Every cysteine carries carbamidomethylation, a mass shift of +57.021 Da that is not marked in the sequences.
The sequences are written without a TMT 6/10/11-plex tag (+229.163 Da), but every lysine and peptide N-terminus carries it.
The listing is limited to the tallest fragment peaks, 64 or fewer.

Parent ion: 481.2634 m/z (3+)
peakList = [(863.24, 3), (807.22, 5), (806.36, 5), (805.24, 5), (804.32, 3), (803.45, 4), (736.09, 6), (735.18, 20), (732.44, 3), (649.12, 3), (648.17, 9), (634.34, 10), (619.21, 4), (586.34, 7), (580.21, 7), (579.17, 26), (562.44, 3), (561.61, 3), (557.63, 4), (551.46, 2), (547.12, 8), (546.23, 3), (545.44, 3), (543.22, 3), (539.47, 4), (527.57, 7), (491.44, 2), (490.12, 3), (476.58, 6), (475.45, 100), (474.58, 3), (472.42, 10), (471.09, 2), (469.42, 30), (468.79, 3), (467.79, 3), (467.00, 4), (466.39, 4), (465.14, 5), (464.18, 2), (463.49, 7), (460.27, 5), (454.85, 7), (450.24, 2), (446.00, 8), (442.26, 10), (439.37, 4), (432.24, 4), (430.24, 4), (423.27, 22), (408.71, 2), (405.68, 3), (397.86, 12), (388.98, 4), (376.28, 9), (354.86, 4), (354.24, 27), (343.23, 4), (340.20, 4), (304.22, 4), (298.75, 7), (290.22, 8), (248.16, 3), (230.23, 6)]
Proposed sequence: IVHQSTGWER
Chance of being right: 99%
Chemical formula: C61[13C]4H101N18[15N]O18; Error: +0.5 ppm; Matched intensity: 53%; Protein: Dedicator of cytokinesis protein 7 (Dock7, Q8R1A4); Protein positions: 1818-1827
Ions assigned: {"343.23": "b1+", "354.24": "b4++", "397.86": "b5++", "423.27": "y7-H2O++", "442.26": "b2+", "475.45": "prec-H2O+++", "490.12": "y3+", "547.12": "y4+", "579.17": "b3+", "580.21": "b3+ M+1", "634.34": "b9++", "648.17": "y5+", "649.12": "y5+ M+1", "735.18": "y6+", "736.09": "y6+ M+1", "863.24": "y7+"}

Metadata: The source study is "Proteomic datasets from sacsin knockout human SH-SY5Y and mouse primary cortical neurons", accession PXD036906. The sample analysed here came from Mus musculus. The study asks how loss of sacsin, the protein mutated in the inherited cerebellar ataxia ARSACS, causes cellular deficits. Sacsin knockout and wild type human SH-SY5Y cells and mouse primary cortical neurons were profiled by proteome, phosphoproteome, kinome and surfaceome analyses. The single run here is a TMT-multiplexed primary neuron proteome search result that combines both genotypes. Peptides were produced with trypsin as the protease. Frag. method: CID. Fragment m/z values are accurate only to about 0.5.